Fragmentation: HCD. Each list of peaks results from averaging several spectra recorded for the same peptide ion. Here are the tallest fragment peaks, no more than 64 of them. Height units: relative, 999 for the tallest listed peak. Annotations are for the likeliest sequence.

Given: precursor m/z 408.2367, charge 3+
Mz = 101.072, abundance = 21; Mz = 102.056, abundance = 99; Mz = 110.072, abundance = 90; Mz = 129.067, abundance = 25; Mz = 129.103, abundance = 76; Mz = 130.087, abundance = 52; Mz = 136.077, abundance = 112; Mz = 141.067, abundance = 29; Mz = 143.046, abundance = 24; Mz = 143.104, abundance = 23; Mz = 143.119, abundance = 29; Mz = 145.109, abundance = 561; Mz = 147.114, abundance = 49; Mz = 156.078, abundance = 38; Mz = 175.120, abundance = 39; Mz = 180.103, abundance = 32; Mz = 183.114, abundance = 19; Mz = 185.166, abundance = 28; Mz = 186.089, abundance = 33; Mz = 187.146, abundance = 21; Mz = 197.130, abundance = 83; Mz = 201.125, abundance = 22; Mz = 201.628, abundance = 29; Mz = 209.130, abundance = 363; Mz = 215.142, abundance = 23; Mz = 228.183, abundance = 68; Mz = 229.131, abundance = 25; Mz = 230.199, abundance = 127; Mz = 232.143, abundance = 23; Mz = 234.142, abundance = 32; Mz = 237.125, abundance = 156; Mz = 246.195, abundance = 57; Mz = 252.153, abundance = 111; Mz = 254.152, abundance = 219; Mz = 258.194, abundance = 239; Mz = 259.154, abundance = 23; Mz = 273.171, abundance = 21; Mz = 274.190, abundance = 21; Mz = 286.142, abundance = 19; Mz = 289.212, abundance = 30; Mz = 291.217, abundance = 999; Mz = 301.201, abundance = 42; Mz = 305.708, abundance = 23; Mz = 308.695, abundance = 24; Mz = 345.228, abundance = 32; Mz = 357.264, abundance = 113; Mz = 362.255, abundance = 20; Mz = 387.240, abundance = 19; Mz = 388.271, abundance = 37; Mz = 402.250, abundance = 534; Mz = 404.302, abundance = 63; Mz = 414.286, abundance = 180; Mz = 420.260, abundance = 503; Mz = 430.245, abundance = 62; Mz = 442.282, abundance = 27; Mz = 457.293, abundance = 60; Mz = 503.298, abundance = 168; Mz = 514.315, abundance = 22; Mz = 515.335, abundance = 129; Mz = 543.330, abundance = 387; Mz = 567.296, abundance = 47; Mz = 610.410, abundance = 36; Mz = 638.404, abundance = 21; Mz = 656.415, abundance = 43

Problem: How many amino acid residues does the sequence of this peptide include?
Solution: A total of 8 residues.

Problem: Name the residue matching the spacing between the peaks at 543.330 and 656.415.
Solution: Measured gap 113.085 versus residue mass 113.084: a match to leucine or isoleucine (L/I).

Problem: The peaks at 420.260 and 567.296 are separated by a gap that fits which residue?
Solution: For a gap of 147.036, the match is methionine (M) with oxidation, with residue mass 147.035.

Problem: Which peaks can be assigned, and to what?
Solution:
291.217,y(1)
420.260,y(2)
567.296,y(3)
258.194,b(1)
357.264,b(2)
414.286,b(3)
543.330,b(4)
656.415,b(5)
274.190,y(1)-17
402.250,y(2)-18
201.628,y(2)-18^2
503.298,y(3)-64
638.404,b(5)-18
230.199,a(1)
515.335,a(4)
286.142,int(VGE)
102.056,Imm-E
145.109,cleaved tag

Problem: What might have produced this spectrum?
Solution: {"[iTRAQ4plex]-IVGEIM[Oxidation]EK[iTRAQ4plex]": 0.99}

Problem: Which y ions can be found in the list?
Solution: y1, y2 and y3.

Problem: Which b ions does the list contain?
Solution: b1, b2, b3, b4 and b5.